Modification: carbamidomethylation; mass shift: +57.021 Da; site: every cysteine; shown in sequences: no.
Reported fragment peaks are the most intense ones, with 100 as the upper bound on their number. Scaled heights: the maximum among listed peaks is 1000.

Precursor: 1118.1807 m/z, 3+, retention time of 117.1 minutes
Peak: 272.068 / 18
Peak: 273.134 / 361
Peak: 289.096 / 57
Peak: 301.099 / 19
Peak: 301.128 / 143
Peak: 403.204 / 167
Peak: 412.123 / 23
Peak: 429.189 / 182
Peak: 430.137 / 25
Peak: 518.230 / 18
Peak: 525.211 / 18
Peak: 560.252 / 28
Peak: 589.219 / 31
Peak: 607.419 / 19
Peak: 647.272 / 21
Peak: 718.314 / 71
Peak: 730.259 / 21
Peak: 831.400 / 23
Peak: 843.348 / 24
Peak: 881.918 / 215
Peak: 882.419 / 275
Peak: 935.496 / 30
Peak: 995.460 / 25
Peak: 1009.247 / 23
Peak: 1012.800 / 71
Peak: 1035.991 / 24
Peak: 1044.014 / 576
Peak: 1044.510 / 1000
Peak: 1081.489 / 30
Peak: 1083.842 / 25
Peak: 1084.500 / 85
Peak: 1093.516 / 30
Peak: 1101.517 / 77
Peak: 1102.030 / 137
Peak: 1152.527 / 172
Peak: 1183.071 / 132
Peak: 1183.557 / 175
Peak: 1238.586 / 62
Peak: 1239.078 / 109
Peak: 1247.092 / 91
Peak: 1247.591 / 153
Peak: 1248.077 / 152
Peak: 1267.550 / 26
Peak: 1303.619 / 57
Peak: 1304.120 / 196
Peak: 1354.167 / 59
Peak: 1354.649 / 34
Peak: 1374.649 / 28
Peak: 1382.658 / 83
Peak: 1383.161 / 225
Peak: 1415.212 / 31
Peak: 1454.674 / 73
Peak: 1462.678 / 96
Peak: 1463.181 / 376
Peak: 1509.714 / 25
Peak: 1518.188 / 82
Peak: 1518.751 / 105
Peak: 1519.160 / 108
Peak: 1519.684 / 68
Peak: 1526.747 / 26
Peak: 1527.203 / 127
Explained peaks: 273.134 [a2] | 289.096 [internal QC] | 301.128 [b2] | 403.204 [y3] | 429.189 [b3] | 518.230 [y4] | 589.219 [b4] | 647.272 [y5] | 718.314 [y6] | 730.259 [b6-NH3] | 831.400 [y7] | 843.348 [b7-NH3] | 881.918 [y15++] | 882.419 [y15++ M+1] | 1044.014 [y18++] | 1044.510 [y18++ M+1] | 1081.489 [y9] | 1101.517 [y19++] | 1152.527 [y10] | 1183.071 [y20++] | 1238.586 [y21-NH3++] | 1239.078 [y21-NH3++ M+1] | 1247.092 [y21++] | 1247.591 [y21++ M+1] | 1267.550 [y11] | 1303.619 [y22++] | 1354.167 [y23++] | 1382.658 [y24++] | 1383.161 [y24++ M+1] | 1462.678 [y25++] | 1518.188 [y26-NH3++] | 1518.751 [y13-H2O] | 1519.684 [y13-NH3]
Peptide candidates:
  NWQCGTLQYDPNLPERLDASYIAEDNNR: almost certain
Mods: only the fixed ones
Formula: C143H214N42O50S
Calculated monoisotopic mass: 3351.5215 Da
Precursor error: -0.4 ppm
Intensity explained: 71%
Protein: Threonine--tRNA ligase (thrS, Q9I099)
Observed mass: 3351.520 Da
Residues whose order the peaks leave open: N1-W2, P11-L13, P14-L17, S20-Y21, N26-R28

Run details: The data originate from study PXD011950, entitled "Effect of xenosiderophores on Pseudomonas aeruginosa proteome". This one is from Pseudomonas aeruginosa PAO1. Experimental condition: strain: PAO1; material: cell lysate; medium: iron-starvation medium. The peptides come from proteins digested with trypsin. MS instrument: Q Exactive.